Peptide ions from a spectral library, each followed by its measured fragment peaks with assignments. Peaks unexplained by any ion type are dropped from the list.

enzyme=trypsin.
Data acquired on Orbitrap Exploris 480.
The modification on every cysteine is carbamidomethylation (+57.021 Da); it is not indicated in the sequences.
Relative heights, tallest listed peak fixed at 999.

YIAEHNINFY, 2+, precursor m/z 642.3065
110.0712 143 imm(H)
120.0806 976 imm(F)
136.0755 999 imm(Y)
182.0811 294 y1
228.1345 39 int(NI)
234.1240 111 int(NF-28)
249.1600 671 a2
252.1096 88 int(HN)
262.1191 46 int(NF)
277.1551 127 b2
311.1388 46 y2-18
329.1497 221 y2
338.1459 106 int(AEH)
381.1515 37 int(EHN)
452.1886 221 int(AEHN)
479.2354 100 int(HNIN)
586.2992 69 a5
614.2933 142 b5
728.3358 379 b6
790.3503 72 y6-17
807.3772 46 y6
813.4225 177 a7
841.4194 280 b7
927.4692 52 a8
938.4371 98 b8-17
955.4621 473 b8
990.4325 193 y8-17
1007.4579 64 y8
1102.5310 37 b9
1103.5225 55 y9-17
Match confidence: near certain

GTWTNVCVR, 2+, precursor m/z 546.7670
159.0764 62 b2
159.0915 636 imm(W)
175.1189 181 y1
260.1398 46 int(TW-28)
274.1876 51 y2
288.1348 48 int(TW)
315.1668 60 int(TNV)
327.1454 62 b3-18
434.2179 223 y3
533.2861 250 y4
647.3290 568 y5
731.3530 45 y6-17
748.3765 999 y6
917.4360 108 y7-17
934.4554 356 y7
Match confidence: near certain